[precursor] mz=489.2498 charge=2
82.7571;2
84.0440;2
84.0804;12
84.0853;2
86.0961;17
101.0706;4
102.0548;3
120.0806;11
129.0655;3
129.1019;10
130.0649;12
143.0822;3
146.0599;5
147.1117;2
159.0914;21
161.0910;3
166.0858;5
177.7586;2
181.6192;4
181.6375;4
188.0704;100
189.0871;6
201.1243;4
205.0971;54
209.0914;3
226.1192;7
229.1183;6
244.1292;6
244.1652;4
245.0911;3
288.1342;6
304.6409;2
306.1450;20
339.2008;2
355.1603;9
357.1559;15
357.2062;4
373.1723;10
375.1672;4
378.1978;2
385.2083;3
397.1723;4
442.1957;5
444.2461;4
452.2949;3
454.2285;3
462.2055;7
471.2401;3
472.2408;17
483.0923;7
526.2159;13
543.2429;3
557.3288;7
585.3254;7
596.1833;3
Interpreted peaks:
y1	205.0971
y2	306.1450
b2	244.1292
b3	373.1723
b4	472.2408
b5	585.3254
y2-H2O	288.1342
y3-H2O	375.1672
b2-H2O	226.1192
b3-H2O	355.1603
b4-H2O	454.2285
b7-H2O^2	378.1978
a4	444.2461
a5	557.3288
imm. E-H2O	84.0440
imm. K-NH3	84.0804
imm. L/I	86.0961
imm. E	102.0548
imm. W	159.0914
Call: DKEVISTW
ID confidence: almost certain
Runners-up: none
Modified residues: none | Molecular formula: C44H68N10O15 | Monoisotopic mass: 976.4866 Da | Error: -1.5 ppm | Explained intensity: 43% | Cleavages seen: 6 of 7 | Specificity: one end was not made by the enzyme | Stretches of unproven order: D1-K2

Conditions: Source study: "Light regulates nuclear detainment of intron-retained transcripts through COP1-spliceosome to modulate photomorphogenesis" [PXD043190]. The material is from Arabidopsis thaliana. Enzyme used for proteolysis: trypsin. Measured on Orbitrap Fusion (HCD).